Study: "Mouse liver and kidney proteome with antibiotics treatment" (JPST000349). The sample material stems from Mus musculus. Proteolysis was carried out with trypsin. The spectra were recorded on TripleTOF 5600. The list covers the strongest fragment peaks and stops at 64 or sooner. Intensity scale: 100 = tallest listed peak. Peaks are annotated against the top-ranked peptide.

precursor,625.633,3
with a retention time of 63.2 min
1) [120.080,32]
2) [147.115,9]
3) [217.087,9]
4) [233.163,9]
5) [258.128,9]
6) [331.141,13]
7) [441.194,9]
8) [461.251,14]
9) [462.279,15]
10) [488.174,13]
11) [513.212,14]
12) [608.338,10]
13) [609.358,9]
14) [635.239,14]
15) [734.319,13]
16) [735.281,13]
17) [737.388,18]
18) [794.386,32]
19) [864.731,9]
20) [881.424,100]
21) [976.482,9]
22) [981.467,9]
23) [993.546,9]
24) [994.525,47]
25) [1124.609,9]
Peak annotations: 881.424 = y8, 994.525 = y9, 120.080 = immonium F, 737.388 = y6, 635.239 = b6, 488.174 = b5-H2O, 608.338 = y5, 147.115 = y1
ID: FDGGEEVFLSGEFNSLK [0.90]
Modifications: none
Elemental formula: C85H123N19O29
Intensity explained: 54%
Cleavages seen: 6 of 16
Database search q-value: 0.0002
Protein: 2,4-dienoyl-CoA reductase [(3E)-enoyl-CoA-producing], mitochondrial (Decr1, Q9CQ62)
Organism: Mus musculus